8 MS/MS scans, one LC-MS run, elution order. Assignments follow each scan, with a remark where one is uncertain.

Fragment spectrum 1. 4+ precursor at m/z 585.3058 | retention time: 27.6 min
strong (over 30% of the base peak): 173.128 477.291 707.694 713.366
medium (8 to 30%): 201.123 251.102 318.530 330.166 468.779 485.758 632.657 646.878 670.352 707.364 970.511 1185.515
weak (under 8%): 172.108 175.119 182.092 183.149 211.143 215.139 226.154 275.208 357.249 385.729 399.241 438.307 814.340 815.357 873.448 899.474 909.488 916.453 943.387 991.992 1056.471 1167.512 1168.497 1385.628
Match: SIELEHFEERDKRPRPGSR
Chance of being right: 90%
Chemical formula: C99H160N34O32; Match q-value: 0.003; Neutral mass: 2337.194 Da
Assigned peaks: a2 = 173.128; y1 = 175.119; b2 = 201.123; y8(3+) = 318.530; b3 = 330.166; y8-NH3(2+) = 468.779; y8(2+) = 477.291; y15(3+) = 632.657; y16(3+) = 670.352; y17(3+) = 713.366; b11 = 1385.628

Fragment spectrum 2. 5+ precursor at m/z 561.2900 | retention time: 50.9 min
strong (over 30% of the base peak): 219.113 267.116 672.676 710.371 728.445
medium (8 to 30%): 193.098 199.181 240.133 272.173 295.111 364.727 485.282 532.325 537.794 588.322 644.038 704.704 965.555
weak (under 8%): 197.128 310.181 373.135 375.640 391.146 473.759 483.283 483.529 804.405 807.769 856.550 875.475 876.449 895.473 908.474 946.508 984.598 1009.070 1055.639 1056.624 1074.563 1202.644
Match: YMSSDTTSPELREHLAQKPVFLPR
Chance of being right: 90%
Chemical formula: C124H196N34O38S; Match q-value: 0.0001; Neutral mass: 2801.414 Da
Assigned peaks: a2 = 267.116; y2 = 272.173; b2 = 295.111; y6(2+) = 364.727; internal SSDT = 391.146; y4 = 532.325; y16(3+) = 644.038; y6 = 728.445; y21(3+) = 807.769; y7 = 856.550; y16(2+) = 965.555; y8 = 984.598; y17(2+) = 1009.070; y9 = 1055.639; y21-NH3(2+) = 1202.644

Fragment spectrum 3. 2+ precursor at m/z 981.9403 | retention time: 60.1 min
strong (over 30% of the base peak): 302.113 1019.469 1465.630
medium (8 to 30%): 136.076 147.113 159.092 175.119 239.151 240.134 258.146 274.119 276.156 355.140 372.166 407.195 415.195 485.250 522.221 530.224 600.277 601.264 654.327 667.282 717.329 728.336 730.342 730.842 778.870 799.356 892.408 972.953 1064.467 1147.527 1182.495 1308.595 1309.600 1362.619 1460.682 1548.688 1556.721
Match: DWLDASQQPGHQDFYR
Chance of being right: 99%
Chemical formula: C87H119N25O28; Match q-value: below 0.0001; Neutral mass: 1961.866 Da
Assigned peaks: imm Y = 136.076; imm W = 159.092; y1 = 175.119; a2 = 274.119; b2 = 302.113; b3 = 415.195; y3 = 485.250; b4 = 530.224; y4 = 600.277; b5 = 601.264; y12(2+) = 717.329; y5 = 728.336; y8 = 1019.469; y9 = 1147.527; y11 = 1362.619; y13 = 1548.688

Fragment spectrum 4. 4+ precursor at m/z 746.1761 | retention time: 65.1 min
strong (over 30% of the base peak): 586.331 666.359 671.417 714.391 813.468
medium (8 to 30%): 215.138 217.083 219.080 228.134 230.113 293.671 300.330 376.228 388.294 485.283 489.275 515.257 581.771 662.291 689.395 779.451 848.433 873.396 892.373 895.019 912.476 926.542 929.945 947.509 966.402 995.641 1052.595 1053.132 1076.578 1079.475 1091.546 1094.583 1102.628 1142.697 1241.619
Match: TLSHNLLVSEVYNQLKFPVKPADLKK
Chance of being right: 90%
Chemical formula: C138H225N35O38; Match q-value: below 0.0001; Neutral mass: 2980.675 Da
Assigned peaks: b2 = 215.138; y3 = 388.294; b6 = 666.359; y6 = 671.417; b7 = 779.451; y15(2+) = 895.019; y9 = 995.641; y18(2+) = 1052.595; b10-H2O = 1076.578; b10 = 1094.583; y10 = 1142.697

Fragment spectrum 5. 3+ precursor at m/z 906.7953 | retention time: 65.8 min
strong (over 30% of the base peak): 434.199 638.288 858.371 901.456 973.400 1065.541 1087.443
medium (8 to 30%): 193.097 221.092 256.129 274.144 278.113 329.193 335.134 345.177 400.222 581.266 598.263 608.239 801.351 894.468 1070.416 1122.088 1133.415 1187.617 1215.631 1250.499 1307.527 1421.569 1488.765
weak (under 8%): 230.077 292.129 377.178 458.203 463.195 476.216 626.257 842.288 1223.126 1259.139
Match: TTAAMLSQQAQVSSVKWPSSVMAPGR
Chance of being right: 90%
Chemical formula: C116H192N34O37S2; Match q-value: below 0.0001; Neutral mass: 2717.364 Da
Assigned peaks: b3-H2O = 256.129; b3 = 274.144; y3 = 329.193; b4 = 345.177; b5-H2O = 458.203; b5 = 476.216; y9 = 901.456; y20(2+) = 1065.541; y21(2+) = 1122.088; y22(2+) = 1187.617; y11 = 1215.631; y23(2+) = 1223.126; y14 = 1488.765
Probably co-isolated: GAYGGGYGGYDDYNGYNDGYGFGSDR/3 at m/z 906.35, with b3 = 292.129; y3 = 377.178; y4 = 434.199; b6 = 463.195; y5 = 581.266; b7 = 626.257; y6 = 638.288; y7 = 801.351; y8 = 858.371; y9 = 973.400; y10 = 1087.443; b12 = 1133.415; y12 = 1307.527; y13 = 1421.569

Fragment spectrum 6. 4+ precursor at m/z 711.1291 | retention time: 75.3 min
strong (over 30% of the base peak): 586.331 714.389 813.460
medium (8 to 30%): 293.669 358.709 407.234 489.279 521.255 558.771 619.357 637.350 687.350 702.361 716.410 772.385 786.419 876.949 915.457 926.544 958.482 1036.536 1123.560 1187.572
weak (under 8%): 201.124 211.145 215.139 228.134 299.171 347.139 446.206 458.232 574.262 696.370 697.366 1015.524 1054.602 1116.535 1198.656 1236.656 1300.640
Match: KPEKEEFFHQELPLYIPPPIFSR
Chance of being right: 90%
Chemical formula: C137H201N31O35; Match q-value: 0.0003; Neutral mass: 2840.487 Da
Assigned peaks: y6(2+) = 358.709; y7(2+) = 407.234; y5 = 619.357; y6 = 716.410; y7 = 813.460; b14(2+) = 876.949; y8 = 926.544; b15(2+) = 958.482; b10 = 1300.640

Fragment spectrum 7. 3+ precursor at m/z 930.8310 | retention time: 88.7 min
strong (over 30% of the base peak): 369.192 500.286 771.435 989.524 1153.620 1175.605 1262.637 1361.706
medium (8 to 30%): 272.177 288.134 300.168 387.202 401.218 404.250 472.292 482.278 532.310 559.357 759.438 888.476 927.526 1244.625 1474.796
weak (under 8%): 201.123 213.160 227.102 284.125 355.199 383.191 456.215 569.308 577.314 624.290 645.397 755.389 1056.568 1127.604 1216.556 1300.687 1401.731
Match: LVTAVSNNTVQVYTFPEGVPDGILTR
Chance of being right: 90%
Chemical formula: C125H200N32O40; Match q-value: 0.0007; Neutral mass: 2789.471 Da
Assigned peaks: b2 = 213.160; internal PEG = 284.125; internal PEGV = 383.191; y5 = 559.357; y11(2+) = 577.314; y7 = 771.435; y9 = 927.526; y10 = 1056.568; b11 = 1127.604; y11 = 1153.620; y12 = 1300.687; y13 = 1401.731

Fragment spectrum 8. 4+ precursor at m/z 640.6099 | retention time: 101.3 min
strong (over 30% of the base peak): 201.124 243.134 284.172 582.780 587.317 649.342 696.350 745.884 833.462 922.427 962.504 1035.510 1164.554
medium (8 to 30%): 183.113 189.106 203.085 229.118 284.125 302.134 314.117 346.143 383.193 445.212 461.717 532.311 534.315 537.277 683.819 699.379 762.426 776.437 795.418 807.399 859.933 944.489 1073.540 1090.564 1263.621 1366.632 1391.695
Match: LRETQAINSSLSTLGLVIMALSNK
Chance of being right: 60%
Neutral mass: 2558.410 Da
Assigned peaks: y5 = 532.311; b6 = 699.379; y7 = 776.437

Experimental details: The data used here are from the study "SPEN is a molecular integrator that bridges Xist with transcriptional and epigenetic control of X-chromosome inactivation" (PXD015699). This sample is of Mus musculus origin. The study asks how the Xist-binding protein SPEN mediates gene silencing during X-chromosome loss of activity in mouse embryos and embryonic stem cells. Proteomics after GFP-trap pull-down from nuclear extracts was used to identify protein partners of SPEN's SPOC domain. Experimental condition: material: nuclear extract; extract: GFP-trap immunoprecipitate. Proteolysis: trypsin. Precursors were fragmented using HCD; instrument: Q Exactive HF-X.